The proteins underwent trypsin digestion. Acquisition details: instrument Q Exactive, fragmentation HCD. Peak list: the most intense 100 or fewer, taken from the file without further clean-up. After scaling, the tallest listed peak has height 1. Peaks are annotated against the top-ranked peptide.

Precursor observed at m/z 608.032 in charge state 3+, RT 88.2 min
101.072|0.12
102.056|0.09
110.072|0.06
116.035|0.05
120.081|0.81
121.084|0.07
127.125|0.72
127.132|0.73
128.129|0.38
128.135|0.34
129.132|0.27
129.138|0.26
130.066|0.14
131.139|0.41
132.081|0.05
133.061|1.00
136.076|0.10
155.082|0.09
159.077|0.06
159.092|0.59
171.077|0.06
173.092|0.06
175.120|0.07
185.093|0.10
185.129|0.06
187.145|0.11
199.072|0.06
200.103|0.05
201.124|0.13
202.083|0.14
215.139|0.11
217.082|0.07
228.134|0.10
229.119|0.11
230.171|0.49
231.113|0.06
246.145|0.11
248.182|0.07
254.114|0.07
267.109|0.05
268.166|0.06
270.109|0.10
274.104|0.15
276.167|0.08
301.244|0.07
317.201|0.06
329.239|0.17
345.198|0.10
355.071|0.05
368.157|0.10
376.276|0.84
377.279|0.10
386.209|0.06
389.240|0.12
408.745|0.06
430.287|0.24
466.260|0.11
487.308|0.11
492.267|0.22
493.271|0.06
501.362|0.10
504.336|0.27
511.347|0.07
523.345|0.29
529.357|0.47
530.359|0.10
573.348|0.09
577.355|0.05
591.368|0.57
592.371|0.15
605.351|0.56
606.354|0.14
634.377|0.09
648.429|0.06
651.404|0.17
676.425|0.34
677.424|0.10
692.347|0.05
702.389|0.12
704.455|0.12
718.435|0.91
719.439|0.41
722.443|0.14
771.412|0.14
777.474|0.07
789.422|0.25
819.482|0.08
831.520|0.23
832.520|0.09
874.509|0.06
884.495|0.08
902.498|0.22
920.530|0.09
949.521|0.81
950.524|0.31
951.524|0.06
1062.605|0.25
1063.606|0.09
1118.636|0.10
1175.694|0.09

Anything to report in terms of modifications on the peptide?
Yes, the peptide has a TMT 6/10/11-plex tag on the N-terminus and a TMT 6/10/11-plex tag on K12.

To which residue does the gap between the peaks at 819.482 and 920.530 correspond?
It works out to 101.048, which fits threonine (T) (residue mass 101.048).

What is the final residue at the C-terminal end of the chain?
Residue: lysine (K).

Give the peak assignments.
101.07	immonium Q
120.08	immonium F
121.08	immonium F iso1
127.13	reporter
127.13	reporter
128.13	reporter
128.14	reporter
129.13	reporter
129.14	reporter
131.14	reporter
230.17	intact tag
317.20	a1
345.20	b1
376.28	y1
377.28	y1 iso1
487.31	y2-NH3
492.27	b2
493.27	b2 iso1
504.34	y2
577.36	a3
591.37	y3
592.37	y3 iso1
605.35	b3
606.35	b3 iso1
704.46	y4
718.44	b4
719.44	b4 iso1
819.48	y5
831.52	b5
832.52	b5 iso1
920.53	y6
1118.64	b8

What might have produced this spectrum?
(tmt)-DFLLIATDLSQK(tmt)
Probability: 0.99